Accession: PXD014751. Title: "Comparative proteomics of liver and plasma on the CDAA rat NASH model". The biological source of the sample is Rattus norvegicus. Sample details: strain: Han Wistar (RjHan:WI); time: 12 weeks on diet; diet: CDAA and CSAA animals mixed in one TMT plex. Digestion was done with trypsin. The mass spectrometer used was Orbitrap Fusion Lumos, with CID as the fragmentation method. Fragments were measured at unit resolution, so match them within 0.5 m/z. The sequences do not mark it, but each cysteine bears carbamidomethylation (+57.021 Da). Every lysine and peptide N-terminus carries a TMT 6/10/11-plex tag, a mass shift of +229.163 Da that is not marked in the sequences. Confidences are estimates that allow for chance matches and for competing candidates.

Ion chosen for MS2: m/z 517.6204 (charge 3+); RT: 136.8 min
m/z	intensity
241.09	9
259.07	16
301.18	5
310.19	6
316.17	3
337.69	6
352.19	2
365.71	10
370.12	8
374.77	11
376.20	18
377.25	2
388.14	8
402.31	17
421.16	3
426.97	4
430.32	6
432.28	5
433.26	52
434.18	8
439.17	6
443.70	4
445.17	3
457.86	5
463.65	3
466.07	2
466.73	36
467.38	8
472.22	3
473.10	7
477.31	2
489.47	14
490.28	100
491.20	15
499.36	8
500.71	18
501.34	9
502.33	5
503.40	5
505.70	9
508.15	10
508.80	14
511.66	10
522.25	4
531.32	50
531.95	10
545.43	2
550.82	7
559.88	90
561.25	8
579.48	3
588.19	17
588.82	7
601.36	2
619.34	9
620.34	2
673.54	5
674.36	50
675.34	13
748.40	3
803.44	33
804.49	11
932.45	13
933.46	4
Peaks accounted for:
| m/z | ion |
|---|---|
| 376.20 | y1+ +K |
| 433.26 | y2+ +G |
| 490.28 | y3+ +G |
| 619.34 | y4+ +E |
| 310.19 | y4++ |
| 748.40 | y5+ +E |
| 374.77 | y5++ |
| 439.17 | y6++ +E |
| 561.25 | b3+ +MSL |
| 674.36 | b4+ +I |
| 803.44 | b5+ +E |
| 402.31 | b5++ |
| 932.45 | b6+ +E |
| 466.73 | b6++ |
| 531.32 | b7++ +E |
| 559.88 | b8++ +G |
| 588.19 | b9++ +G |
| 601.36 | y4-H2O+ |
| 365.71 | y5-H2O++ |
| 522.25 | b7-H2O++ |
| 511.66 | precursor-H2O+++ |
| 377.25 | y1+ 13C |
| 434.18 | y2+ 13C |
| 491.20 | y3+ 13C |
| 620.34 | y4+ 13C |
| 675.34 | b4+ 13C |
| 804.49 | b5+ 13C |
| 933.46 | b6+ 13C |
Peptide: MSLIEEEGGK
Match confidence: 99%
Also possible: n/a
Molecular formula: C61[13C]8H117N13[15N]2O22S
Calculated mass: 1549.8427 Da
Precursor error: -2.2 ppm
Bond coverage: 7 of 9
Order not fixed by the main ion series: M1-L3